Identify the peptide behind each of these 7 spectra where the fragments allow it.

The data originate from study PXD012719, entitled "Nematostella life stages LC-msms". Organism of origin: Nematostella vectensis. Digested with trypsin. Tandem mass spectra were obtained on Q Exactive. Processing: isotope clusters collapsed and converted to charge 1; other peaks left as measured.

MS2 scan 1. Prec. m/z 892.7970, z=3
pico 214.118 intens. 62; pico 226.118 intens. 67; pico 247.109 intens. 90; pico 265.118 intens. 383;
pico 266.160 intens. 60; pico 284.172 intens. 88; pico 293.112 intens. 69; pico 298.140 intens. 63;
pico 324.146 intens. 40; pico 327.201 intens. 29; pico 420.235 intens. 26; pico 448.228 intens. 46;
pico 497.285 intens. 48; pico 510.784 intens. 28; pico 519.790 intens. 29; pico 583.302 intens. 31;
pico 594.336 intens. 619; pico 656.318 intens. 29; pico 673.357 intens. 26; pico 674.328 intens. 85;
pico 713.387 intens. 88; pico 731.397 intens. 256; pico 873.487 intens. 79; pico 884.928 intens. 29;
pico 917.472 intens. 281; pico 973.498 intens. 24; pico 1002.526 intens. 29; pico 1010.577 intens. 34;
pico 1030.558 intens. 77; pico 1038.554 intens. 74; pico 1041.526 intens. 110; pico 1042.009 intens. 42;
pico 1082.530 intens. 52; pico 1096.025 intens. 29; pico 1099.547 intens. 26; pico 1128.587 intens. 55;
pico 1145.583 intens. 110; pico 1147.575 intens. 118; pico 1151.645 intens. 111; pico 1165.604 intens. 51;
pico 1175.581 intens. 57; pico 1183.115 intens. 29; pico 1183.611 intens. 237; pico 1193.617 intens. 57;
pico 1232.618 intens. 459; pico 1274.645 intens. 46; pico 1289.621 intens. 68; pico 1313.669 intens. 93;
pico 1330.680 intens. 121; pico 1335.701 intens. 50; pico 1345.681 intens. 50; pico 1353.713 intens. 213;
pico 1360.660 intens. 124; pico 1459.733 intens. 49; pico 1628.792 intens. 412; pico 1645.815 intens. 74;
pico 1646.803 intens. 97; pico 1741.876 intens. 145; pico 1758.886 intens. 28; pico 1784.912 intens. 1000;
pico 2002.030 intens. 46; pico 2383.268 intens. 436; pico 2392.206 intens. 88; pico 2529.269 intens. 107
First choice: EYPQRPPTLTFISDIWHPNVHK isolated at M+1
Chance of being right: 99%
Competing matches: none close
Annotated peaks:
ion	m/z
y2 +HK	284.172
y4 +NV	497.285
y5 +P	594.336
y6 +H	731.397
y7 +W	917.472
y8 +I	1030.558
y9 +D	1145.583
y10 +S	1232.618
y11++ +I	673.357
y20	2383.268
b2 +EY	293.112
b5 +PQR	674.328
b10	1183.611
b11 +F	1330.680
b14 +ISD	1645.815
b17++ +IWH	1041.526
b20 +PNV	2392.206
b21 +H	2529.269
y2-H2O	266.160
b5-H2O	656.318
b10-H2O	1165.604
b10-H2O++	583.302
b12-H2O++	713.387
b14-NH3	1628.792
b15-NH3	1741.876
a2	265.118
internal NV	214.118
internal PQ	226.118
internal WH	324.146
internal HPNV	448.228

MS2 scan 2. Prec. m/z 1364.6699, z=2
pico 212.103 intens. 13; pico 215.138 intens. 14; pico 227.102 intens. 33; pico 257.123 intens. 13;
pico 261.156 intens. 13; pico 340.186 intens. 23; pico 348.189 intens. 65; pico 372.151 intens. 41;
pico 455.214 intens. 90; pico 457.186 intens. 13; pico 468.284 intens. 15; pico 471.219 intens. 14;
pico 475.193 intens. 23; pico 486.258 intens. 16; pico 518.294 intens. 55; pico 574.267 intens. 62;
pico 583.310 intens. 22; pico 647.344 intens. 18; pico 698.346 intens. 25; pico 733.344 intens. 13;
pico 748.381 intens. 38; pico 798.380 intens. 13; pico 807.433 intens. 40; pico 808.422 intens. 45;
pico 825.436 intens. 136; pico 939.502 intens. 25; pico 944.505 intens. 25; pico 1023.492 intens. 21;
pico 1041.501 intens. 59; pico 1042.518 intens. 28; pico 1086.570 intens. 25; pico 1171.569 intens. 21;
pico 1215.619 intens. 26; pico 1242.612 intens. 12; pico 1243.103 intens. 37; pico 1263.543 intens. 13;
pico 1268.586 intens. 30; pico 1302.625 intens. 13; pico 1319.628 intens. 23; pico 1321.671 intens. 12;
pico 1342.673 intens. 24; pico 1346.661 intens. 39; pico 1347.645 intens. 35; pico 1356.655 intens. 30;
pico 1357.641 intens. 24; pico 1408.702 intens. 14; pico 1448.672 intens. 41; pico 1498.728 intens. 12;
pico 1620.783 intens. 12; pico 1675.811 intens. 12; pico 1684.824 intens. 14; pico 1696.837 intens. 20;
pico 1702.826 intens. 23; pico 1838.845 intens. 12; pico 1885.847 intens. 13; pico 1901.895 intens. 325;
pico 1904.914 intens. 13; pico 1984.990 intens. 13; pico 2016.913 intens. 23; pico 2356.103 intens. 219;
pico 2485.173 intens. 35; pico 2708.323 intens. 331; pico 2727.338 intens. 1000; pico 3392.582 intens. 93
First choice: EIKPELDPEN[Deamidated]LEFFEFTEGISNK isolated at M+2
Chance of being right: 90%
Competing matches: none close
Annotated peaks:
ion	m/z
y2 +NK	261.156
y3 +S	348.189
y5 +GI	518.294
y6 +E	647.344
y7 +T	748.381
y10 +FEF	1171.569
y14	1675.811
y16 +PE	1901.895
y17 +D	2016.913
y20 +PEL	2356.103
y21++ +K	1242.612
b4	468.284
b7 +ELD	825.436
b12	1408.702
b14 +FF	1702.826
b7-H2O	807.433
b7-NH3	808.422
b14-H2O	1684.824
a2	215.138
internal PEL	340.186
internal PELD	455.214

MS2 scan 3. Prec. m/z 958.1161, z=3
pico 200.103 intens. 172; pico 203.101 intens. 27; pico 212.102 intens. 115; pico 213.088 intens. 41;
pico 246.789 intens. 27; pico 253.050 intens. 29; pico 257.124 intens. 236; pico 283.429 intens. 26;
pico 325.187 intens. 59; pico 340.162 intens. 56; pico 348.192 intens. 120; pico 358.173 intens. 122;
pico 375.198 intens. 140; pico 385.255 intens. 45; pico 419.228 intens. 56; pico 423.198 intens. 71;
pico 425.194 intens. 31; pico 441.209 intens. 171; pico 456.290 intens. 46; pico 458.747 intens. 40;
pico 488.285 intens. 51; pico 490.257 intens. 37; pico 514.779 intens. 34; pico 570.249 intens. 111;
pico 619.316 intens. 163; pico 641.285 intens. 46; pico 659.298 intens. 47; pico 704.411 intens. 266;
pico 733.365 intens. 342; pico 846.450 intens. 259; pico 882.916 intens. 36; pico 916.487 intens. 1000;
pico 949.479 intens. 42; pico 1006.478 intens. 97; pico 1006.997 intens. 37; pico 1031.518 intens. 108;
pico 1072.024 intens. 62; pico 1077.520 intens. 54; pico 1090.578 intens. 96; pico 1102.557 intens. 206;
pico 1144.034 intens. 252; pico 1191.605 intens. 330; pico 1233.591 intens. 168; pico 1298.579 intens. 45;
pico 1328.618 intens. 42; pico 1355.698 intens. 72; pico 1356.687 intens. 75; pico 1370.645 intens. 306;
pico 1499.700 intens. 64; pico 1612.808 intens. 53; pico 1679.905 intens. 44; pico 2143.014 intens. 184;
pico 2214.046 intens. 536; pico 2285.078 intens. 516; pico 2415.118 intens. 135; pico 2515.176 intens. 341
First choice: [Carbamyl]-GVGTTEAAMNWVLEHMADPDFTAPLR
Chance of being right: 85%
Competing matches: something unlisted [15%]
Annotated peaks:
ion	m/z
y3 +PLR	385.255
y4 +A	456.290
y6 +FT	704.411
y8 +PD	916.487
y8++	458.747
y9 +D	1031.518
y10 +A	1102.557
y11 +M	1233.591
y12 +H	1370.645
y13 +E	1499.700
y16++ +WVL	949.479
y17++ +N	1006.478
y18 +M	2143.014
y18++	1072.024
y19 +A	2214.046
y20 +A	2285.078
y22 +TE	2515.176
b2 +[Carbamyl]-GV	200.103
b3 +G	257.124
b4 +T	358.173
b7 +TEA	659.298
y24-NH3++	1328.618
b4-H2O	340.162
b5-H2O	441.209
b6-H2O	570.249
b7-H2O	641.285
internal TT	203.101
internal DP	213.088

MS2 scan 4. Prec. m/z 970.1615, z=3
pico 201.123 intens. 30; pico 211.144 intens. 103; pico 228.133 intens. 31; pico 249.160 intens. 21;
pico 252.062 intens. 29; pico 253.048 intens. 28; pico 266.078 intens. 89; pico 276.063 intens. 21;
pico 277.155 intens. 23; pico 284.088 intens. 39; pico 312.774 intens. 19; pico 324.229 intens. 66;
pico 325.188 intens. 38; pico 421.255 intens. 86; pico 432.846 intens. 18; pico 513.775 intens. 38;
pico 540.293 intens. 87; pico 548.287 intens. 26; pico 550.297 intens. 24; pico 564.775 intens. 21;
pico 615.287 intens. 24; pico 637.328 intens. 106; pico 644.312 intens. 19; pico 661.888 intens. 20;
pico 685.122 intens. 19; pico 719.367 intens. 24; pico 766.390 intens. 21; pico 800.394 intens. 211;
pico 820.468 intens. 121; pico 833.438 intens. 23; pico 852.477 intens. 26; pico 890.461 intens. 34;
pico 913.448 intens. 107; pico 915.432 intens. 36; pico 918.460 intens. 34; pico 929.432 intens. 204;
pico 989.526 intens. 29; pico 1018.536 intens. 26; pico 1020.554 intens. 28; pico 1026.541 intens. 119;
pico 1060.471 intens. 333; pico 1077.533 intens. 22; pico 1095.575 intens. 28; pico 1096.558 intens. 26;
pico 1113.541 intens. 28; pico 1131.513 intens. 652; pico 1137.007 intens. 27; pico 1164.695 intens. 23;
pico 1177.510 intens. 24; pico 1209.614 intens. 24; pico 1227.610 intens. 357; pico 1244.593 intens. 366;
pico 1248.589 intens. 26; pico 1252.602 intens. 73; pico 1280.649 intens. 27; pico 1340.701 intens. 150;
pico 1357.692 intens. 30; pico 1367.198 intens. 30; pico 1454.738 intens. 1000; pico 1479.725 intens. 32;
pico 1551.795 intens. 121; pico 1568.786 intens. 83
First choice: [Carbamyl]-IVFHPEFLSNINPLLAMEYSEFVR
Chance of being right: 80%
Competing matches: something unlisted [20%]
Annotated peaks:
ion	m/z
y3 +FVR	421.255
y4 +E	550.297
y5 +S	637.328
y6 +Y	800.394
y7 +E	929.432
y8 +M	1060.471
y9 +A	1131.513
y10 +L	1244.593
y11 +L	1357.692
y13 +NP	1568.786
b4	540.293
b6 +PE	766.390
b7 +F	913.448
b8 +L	1026.541
b8++	513.775
b10 +SN	1227.610
b11 +I	1340.701
b12 +N	1454.738
b13 +P	1551.795
b9-H2O	1095.575
b9-H2O++	548.287
b10-H2O	1209.614
b12-NH3++	719.367
internal LS	201.123
internal PL	211.144
internal NI	228.133
internal PLL	324.229
internal INP	325.188

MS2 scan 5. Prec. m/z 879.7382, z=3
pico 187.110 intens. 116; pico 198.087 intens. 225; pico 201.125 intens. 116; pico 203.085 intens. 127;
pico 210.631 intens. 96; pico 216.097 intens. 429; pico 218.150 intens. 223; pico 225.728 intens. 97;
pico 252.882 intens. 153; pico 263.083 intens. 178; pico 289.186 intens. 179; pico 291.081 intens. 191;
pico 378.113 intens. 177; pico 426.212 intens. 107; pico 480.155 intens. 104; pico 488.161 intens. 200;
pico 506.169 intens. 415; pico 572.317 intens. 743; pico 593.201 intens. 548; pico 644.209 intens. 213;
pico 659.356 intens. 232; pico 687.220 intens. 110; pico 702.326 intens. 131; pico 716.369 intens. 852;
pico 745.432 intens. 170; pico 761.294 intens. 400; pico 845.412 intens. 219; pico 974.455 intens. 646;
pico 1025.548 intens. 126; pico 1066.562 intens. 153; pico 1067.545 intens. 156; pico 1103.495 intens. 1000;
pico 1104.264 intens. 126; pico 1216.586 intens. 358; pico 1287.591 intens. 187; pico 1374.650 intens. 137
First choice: C[Pyro-carbamidomethyl]FSQSSVEEIISALEEEGSPWAAK
Chance of being right: 75%
Competing matches: something unlisted [25%]
Annotated peaks:
ion	m/z
y2 +AK	218.150
y3 +A	289.186
y5 +PW	572.317
y6 +S	659.356
y7 +G	716.369
y8 +E	845.412
y9 +E	974.455
y10 +E	1103.495
y11 +L	1216.586
y13 +SA	1374.650
b2 +C[Pyro-carbamidomethyl]F	291.081
b3 +S	378.113
b4 +Q	506.169
b5 +S	593.201
y2-NH3	201.125
b4-H2O	488.161
b7-H2O	761.294
a2	263.083
internal SQ-H2O	198.087
internal SQ	216.097
internal PWAA	426.212

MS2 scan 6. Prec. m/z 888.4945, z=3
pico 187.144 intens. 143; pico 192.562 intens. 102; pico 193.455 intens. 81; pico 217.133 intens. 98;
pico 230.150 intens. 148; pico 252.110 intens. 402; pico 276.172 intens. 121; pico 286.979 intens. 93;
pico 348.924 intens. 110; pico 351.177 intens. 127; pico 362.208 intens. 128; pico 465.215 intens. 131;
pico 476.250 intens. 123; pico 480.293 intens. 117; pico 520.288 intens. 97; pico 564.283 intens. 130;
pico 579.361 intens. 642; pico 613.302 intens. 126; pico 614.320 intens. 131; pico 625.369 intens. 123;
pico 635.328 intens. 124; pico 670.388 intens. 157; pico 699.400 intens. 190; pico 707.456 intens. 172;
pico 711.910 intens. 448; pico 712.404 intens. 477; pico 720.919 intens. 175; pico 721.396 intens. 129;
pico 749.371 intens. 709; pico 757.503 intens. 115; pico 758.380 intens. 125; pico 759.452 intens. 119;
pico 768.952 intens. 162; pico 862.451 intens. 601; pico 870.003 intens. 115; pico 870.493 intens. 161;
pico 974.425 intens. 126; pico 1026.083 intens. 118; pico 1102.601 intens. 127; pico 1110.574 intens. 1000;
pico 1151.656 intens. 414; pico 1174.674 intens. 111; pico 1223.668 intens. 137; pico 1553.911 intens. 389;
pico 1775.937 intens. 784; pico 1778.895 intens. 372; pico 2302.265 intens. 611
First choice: TKLHVKPSISTFTLGQVNVHNPFV
Chance of being right: 90%
Competing matches: none close
Annotated peaks:
ion	m/z
y3 +PFV	362.208
y4 +N	476.250
y5 +H	613.302
y10	1110.574
y11 +L	1223.668
b2 +TK	230.150
b4 +LH	480.293
b5 +V	579.361
b6 +K	707.456
b12++	670.388
b13++ +T	720.919
b14 +L	1553.911
b16++ +GQ	870.003
b19++ +VNV	1026.083
b21 +HN	2302.265
b21++	1151.656
b11-H2O	1174.674
b13-H2O++	711.910
b13-NH3++	712.404
b14-NH3++	768.952
internal HN	252.110
internal NVH	351.177

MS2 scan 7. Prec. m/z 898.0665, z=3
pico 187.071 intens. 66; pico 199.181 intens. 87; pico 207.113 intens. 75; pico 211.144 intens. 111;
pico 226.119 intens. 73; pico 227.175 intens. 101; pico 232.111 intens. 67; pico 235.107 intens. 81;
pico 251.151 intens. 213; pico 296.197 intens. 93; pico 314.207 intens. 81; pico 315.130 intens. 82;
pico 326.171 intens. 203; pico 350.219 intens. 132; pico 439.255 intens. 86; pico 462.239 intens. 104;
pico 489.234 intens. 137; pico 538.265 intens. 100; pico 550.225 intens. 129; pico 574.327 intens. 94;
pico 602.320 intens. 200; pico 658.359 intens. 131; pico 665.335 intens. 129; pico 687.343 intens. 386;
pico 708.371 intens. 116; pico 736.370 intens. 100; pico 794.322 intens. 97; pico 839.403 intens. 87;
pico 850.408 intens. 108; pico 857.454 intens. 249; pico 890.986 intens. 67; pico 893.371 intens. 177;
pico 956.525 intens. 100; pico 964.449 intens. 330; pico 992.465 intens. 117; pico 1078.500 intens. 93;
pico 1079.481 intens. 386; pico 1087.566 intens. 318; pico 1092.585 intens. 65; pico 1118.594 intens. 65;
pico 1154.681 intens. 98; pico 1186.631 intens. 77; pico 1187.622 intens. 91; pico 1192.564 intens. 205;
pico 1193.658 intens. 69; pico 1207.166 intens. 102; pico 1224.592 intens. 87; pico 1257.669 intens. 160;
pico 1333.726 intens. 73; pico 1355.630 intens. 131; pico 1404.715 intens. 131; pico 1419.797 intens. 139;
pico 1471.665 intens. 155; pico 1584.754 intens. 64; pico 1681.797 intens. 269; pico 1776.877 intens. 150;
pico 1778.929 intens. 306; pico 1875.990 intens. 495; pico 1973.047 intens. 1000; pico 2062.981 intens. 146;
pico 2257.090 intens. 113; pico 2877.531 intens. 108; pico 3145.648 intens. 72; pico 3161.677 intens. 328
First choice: GEQYDEFQSPTGEFLNNADQFQK
Chance of being right: 90%
Competing matches: none close
Annotated peaks:
ion	m/z
y5	665.335
y6 +A	736.370
y7 +N	850.408
y8 +N	964.449
y10 +FL	1224.592
b2 +GE	187.071
b3 +Q	315.130
y15-H2O++	839.403